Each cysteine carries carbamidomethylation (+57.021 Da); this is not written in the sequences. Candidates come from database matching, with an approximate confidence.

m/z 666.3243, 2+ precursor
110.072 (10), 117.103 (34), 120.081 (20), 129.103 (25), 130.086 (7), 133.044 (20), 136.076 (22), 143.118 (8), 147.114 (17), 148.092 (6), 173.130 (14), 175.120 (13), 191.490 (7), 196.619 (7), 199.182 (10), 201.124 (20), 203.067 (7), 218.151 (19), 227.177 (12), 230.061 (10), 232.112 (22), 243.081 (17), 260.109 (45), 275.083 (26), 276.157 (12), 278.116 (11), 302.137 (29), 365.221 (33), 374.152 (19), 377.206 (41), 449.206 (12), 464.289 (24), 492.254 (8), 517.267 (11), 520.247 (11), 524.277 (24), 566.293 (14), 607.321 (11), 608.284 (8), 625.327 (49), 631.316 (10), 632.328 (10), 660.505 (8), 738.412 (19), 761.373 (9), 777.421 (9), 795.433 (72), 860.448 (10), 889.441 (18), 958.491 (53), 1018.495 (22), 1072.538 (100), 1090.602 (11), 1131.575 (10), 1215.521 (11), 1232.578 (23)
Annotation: y1 +K = 147.11 | y2 +Q[Deamidated] = 276.16 | y3 +T = 377.21 | y4 +F = 524.28 | y5 +T = 625.33 | y6 +L = 738.41 | y7 +G = 795.43 | y8 +Y = 958.49 | y9 +N = 1072.54 | y10 +C = 1232.58 | b2 +VC = 260.11 | b3 +N = 374.15 | y1-18 = 129.10 | y1-17 = 130.09 | y5-18 = 607.32 | y7-18 = 777.42 | a2 = 232.11 | internal CN = 275.08 | internal NY = 278.12 | imm F = 120.08 | imm C(cam) = 133.04 | imm Y = 136.08
Candidate peptides:
1) VCNYGLTFTQ[Deamidated]K (confidence 99%)
Elemental formula: C59H90N14O19S
Theoretical neutral mass: 1330.6227 Da
Backbone bonds with an ion: 10 of 10
Protein match: Non-selective voltage-gated ion channel VDAC3 (VDAC3, Q9Y277)
Position in protein: 64-74
Taxon: Homo sapiens
Precursor neutral mass: 1330.634 Da
Stretches of unproven order: none

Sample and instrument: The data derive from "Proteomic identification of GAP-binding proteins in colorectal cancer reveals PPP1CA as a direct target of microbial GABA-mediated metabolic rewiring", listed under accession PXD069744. In terms of species, the sample is from Homo sapiens. Sample conditions: strain: RKO; material: cell lysate; health: colorectal cancer; treatment: vehicle (DMSO). The digest was prepared with trypsin. Spectra were recorded on Orbitrap Fusion Lumos using HCD fragmentation.